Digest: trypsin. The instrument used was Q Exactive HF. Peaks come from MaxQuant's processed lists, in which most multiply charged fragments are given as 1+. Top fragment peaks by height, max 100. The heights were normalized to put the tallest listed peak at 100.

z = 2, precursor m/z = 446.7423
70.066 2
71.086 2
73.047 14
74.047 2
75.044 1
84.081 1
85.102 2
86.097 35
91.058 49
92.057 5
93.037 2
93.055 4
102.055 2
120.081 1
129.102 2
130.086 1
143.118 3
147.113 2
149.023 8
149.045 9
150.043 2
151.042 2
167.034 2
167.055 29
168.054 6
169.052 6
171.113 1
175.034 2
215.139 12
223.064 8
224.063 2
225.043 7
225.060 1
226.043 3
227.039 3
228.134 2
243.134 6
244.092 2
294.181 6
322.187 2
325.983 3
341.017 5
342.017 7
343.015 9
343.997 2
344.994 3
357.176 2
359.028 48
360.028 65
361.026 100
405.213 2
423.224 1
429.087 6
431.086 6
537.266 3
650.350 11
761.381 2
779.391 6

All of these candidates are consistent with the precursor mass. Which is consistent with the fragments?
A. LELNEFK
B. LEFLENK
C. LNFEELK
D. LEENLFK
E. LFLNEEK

A (LELNEFK). Tally of matched b and y ions: 7 for A, 4 for B, 3 for C, 5 for D and 2 for E.

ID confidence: 99%
Peak assignments:
imm(K-NH3)	84.081
imm(L/I)	86.097
imm(E)	102.055
imm(F)	120.081
y1-H2O	129.102
y1-NH3	130.086
y1	147.113
a2	215.139
b2	243.134
y2	294.181
y3-H2O	405.213
y3	423.224
y4	537.266
y5	650.350
y6-H2O	761.381
y6	779.391